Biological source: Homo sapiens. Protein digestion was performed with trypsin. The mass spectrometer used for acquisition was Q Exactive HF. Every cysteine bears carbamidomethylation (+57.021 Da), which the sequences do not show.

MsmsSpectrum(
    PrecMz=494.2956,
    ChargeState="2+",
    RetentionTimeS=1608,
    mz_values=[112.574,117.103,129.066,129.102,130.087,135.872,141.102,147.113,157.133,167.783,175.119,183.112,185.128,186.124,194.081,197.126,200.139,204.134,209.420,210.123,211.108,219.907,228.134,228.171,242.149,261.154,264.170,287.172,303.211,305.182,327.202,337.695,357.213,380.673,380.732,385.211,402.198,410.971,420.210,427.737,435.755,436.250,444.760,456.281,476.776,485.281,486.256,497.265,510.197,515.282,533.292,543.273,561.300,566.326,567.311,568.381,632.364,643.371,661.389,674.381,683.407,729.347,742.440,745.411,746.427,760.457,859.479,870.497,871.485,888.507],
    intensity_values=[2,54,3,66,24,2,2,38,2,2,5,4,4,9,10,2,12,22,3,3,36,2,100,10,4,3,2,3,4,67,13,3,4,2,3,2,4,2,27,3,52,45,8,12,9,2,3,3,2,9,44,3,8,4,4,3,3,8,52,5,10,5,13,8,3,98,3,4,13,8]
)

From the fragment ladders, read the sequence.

The precursor appears at m/z 494.2956 with charge 2+; its neutral mass is 986.577 Da.

The y-ion series, read from the C-terminus, with a start of 19.018 (water plus a proton):
y1 147.113: +128.095 = K
y2 204.134: +57.021 = G
y3 305.182: +101.048 = T
y4 420.210: +115.028 = D
y5 533.292: +113.082 = L/I
y6 661.389: +128.097 = K
y7 760.457: +99.068 = V
y8 888.507: +128.050 = Q
MH+ exceeds the last y ion by 99.08, corresponding to V

b-ion ladder, read starting at the N-terminus, from a single proton (1.007):
b2 228.134: +227.127 = maybe A + R, or L/I + N, or Q + V; order not shown
b3 327.202: +99.068 = V
b5 568.381: +241.179 = maybe K + L/I; order not shown
b6 683.407: +115.026 = D
Difference between MH+ less water and the last b ion: 286.17 = a gap (residues unknown)

The sequence assigned to this spectrum is VQVKLDTGK, and its computed mass is 986.576 Da. The mass differences alone cannot distinguish L from I.

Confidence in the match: 99%
Fragment assignments: 129.102 = y1-H2O | 130.087 = y1-NH3 | 147.113 = y1 | 186.124 = y2-H2O | 200.139 = a2 | 204.134 = y2 | 210.123 = b2-H2O | 211.108 = b2-NH3 | 228.134 = b2 | 228.171 = internal VK | 287.172 = y3-H2O | 305.182 = y3 | 327.202 = b3 | 357.213 = internal KLD | 380.732 = y7^2+ | 402.198 = y4-H2O | 420.210 = y4 | 435.755 = y8-H2O^2+ | 436.250 = y8-NH3^2+ | 444.760 = y8^2+ | 456.281 = internal VKLD | 515.282 = y5-H2O | 533.292 = y5 | 568.381 = b5 | 643.371 = y6-H2O | 661.389 = y6 | 683.407 = b6 | 742.440 = y7-H2O | 760.457 = y7 | 870.497 = y8-H2O | 871.485 = y8-NH3 | 888.507 = y8